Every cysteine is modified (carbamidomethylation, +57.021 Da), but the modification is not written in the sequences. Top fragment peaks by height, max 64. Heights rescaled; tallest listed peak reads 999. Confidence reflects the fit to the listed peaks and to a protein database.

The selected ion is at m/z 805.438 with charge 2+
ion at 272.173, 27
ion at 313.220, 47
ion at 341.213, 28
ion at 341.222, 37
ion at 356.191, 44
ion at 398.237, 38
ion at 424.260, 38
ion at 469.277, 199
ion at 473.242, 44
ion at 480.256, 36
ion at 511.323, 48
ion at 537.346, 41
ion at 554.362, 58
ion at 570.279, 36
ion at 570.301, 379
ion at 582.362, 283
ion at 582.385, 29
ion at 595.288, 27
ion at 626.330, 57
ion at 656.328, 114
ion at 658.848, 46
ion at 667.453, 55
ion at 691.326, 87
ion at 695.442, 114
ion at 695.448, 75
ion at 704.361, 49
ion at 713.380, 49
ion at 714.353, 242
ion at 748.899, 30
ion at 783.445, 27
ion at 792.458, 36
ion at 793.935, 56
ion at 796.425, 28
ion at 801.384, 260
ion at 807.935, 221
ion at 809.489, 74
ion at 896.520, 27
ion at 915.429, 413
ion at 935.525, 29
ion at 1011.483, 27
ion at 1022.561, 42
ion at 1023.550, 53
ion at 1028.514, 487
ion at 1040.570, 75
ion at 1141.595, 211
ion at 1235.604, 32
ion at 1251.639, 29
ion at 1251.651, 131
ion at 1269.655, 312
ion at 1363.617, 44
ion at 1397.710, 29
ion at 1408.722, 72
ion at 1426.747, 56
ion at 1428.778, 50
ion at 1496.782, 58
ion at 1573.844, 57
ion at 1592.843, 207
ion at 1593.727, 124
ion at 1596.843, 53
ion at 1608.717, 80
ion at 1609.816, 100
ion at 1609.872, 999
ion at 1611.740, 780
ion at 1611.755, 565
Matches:
1) LAGVQILNSGSPGGSPR, near certain, 99%
Calculated mass: 1608.8584 Da | Intensity explained: 58% | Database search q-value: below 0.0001
Ion assignments:
ion at 272.173, 27 (y2+)
ion at 313.220, 47 (?)
ion at 341.213, 28 (?)
ion at 341.222, 37 (b4+)
ion at 356.191, 44 (int AGVQ)
ion at 398.237, 38 (int GVQI)
ion at 424.260, 38 (?)
ion at 469.277, 199 (b5+)
ion at 473.242, 44 (y5+)
ion at 480.256, 36 (?)
ion at 511.323, 48 (?)
ion at 537.346, 41 (?)
ion at 554.362, 58 (?)
ion at 570.279, 36 (?)
ion at 570.301, 379 (y6+)
ion at 582.362, 283 (b6+)
ion at 582.385, 29 (?)
ion at 595.288, 27 (?)
ion at 626.330, 57 (y13-H2O++)
ion at 656.328, 114 (?)
ion at 658.848, 46 (?)
ion at 667.453, 55 (a7+)
ion at 691.326, 87 (?)
ion at 695.442, 114 (?)
ion at 695.448, 75 (b7+)
ion at 704.361, 49 (?)
ion at 713.380, 49 (y15++)
ion at 714.353, 242 (y8+)
ion at 748.899, 30 (y16++)
ion at 783.445, 27 (?)
ion at 792.458, 36 (b8-NH3+)
ion at 793.935, 56 (?)
ion at 796.425, 28 (parent-H2O++)
ion at 801.384, 260 (y9+)
ion at 807.935, 221 (?)
ion at 809.489, 74 (b8+)
ion at 896.520, 27 (b9+)
ion at 915.429, 413 (y10+)
ion at 935.525, 29 (b10-H2O+)
ion at 1011.483, 27 (y11-NH3+)
ion at 1022.561, 42 (b11-H2O+)
ion at 1023.550, 53 (b11-NH3+)
ion at 1028.514, 487 (y11+)
ion at 1040.570, 75 (b11+)
ion at 1141.595, 211 (y12+)
ion at 1235.604, 32 (?)
ion at 1251.639, 29 (y13-H2O+)
ion at 1251.651, 131 (?)
ion at 1269.655, 312 (y13+)
ion at 1363.617, 44 (?)
ion at 1397.710, 29 (?)
ion at 1408.722, 72 (y15-NH3+)
ion at 1426.747, 56 (?)
ion at 1428.778, 50 (?)
ion at 1496.782, 58 (y16+)
ion at 1573.844, 57 (?)
ion at 1592.843, 207 (?)
ion at 1593.727, 124 (?)
ion at 1596.843, 53 (?)
ion at 1608.717, 80 (?)
ion at 1609.816, 100 (?)
ion at 1609.872, 999 (parent+)
ion at 1611.740, 780 (?)
ion at 1611.755, 565 (?)

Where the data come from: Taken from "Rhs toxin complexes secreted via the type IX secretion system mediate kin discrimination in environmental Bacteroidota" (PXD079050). Organism of origin: Chryseobacterium nematophagum. Experimental condition: material: culture supernatant (secreted proteins); genotype: wild type; time: overnight culture; extract: TCA precipitation. Proteins were proteolysed with trypsin. The measurements were made on timsTOF HT.